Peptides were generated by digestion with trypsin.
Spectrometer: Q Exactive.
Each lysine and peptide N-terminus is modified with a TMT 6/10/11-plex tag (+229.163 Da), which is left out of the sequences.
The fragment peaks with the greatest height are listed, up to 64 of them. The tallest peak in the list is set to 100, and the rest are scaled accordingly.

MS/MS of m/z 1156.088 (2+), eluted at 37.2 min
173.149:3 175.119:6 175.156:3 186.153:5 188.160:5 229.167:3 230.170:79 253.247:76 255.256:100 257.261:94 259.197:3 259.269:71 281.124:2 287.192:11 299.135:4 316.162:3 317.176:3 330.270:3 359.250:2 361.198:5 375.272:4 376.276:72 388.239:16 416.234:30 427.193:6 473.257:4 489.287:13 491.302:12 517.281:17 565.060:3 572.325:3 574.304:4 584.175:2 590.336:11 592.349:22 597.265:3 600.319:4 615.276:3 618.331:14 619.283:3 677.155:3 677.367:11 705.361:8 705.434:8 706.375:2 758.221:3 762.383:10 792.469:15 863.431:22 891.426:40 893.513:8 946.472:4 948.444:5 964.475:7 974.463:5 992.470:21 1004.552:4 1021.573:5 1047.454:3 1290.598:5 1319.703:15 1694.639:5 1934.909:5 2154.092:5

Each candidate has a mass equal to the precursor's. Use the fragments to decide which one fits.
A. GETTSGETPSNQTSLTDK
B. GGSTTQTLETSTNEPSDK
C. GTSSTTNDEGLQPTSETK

The answer is A, GETTSGETPSNQTSLTDK. A count of matched b and y ions gives 17 for A, 3 for B and 3 for C.

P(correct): 99%
Peak identities: whole tag (230.170), y(1) (376.276), b(7) (891.426), b(2) (416.234), a(7) (863.431), y(3) (592.349), b(8) (992.470), b(3) (517.281), a(2) (388.239), y(5) (792.469), y(10) (1319.703), b(4) (618.331), a(3) (489.287), y(2) (491.302), a(4) (590.336), a(5) (677.367), b(1) (287.192), b(6) (762.383), y(6) (893.513), b(5) (705.361), y(4) (705.434), a(8) (964.475), int PSNQ (427.193), b(11) (1290.598), y(7) (1021.573), b(8)-H2O (974.463), b(4)-H2O (600.319), y(7)-NH3 (1004.552), int PSN (299.135), a(1) (259.197), int PSNQTS (615.276), y(1)-NH3 (359.250), int PSN-H2O (281.124)